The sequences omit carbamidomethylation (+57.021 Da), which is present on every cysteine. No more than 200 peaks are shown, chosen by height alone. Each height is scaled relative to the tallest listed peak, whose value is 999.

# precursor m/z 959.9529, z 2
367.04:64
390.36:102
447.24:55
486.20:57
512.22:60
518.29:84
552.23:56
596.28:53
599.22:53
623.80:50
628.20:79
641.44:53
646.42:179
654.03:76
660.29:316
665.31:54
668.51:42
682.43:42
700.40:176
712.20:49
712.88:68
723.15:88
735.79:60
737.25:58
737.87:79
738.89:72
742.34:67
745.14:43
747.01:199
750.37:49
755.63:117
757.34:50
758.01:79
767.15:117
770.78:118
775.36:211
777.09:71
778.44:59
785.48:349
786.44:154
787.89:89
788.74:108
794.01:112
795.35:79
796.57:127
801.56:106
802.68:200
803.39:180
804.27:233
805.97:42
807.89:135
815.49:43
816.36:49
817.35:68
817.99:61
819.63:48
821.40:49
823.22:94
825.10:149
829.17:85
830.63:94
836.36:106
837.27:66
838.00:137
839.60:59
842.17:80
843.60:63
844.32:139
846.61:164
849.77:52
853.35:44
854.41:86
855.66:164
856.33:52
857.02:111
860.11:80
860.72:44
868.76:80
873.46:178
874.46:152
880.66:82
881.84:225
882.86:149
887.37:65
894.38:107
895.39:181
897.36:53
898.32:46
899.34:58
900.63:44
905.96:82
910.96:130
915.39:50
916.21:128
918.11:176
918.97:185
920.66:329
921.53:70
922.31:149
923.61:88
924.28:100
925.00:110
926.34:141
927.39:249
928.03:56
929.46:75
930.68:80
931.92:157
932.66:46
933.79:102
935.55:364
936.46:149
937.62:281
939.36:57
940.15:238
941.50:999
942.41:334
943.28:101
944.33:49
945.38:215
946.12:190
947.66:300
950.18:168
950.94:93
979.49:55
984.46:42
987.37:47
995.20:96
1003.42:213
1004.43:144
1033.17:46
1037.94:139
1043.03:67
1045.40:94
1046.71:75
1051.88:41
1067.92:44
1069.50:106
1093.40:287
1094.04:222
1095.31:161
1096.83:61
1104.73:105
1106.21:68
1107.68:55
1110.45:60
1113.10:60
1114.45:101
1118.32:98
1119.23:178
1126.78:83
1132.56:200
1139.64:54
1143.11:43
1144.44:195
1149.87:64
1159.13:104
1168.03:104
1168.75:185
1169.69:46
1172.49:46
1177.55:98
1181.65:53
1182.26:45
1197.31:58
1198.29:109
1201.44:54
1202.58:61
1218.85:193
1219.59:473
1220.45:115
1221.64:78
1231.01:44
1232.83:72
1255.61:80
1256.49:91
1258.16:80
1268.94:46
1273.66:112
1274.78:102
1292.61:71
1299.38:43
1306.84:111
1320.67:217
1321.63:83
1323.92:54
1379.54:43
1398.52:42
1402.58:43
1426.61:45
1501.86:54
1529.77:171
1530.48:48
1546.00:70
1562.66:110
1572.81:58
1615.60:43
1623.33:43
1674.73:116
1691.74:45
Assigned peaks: 390.36 = y(4), 518.29 = y(5), 646.42 = y(6), 775.36 = y(7), 874.46 = y(8), 1003.42 = y(9), 1132.56 = y(10), 1219.59 = y(11), 1320.67 = y(12), 1562.66 = y(14), 1691.74 = y(15), 846.61 = y(15) 2+, 486.20 = b(4), 599.22 = b(5), 700.40 = b(6), 1045.40 = b(9), 1273.66 = b(11), 1529.77 = b(13), 757.34 = y(7)-H2O, 1202.58 = y(11)-NH3, 1674.73 = y(15)-NH3, 682.43 = b(6)-H2O, 899.34 = b(8)-NH3, 1255.61 = b(11)-H2O, 1004.43 = y(9) 13C, 1220.45 = y(11) 13C, 1274.78 = b(11) 13C, 1321.63 = y(12) 13C
Possible identities: {"NIEELTSEEVEQQGGTR": "99%"}
Mods: none
Theoretical neutral mass: 1917.8916 Da
Mass error: -0.2 ppm
Explained intensity: 17%
Bond coverage: 12 of 16
Organism: Ceratopteris richardii
Neutral mass: 1917.891 Da
Residues whose order the peaks leave open: N1-I2, G14-R17

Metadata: The sample material stems from Ceratopteris richardii. Conditions of this sample: run type: fraction series; material: frond extract; extract: native extract, size exclusion chromatography. Proteolysis was carried out with trypsin. The data come from Orbitrap Fusion. The fragment scans are low resolution (about ±0.5 m/z).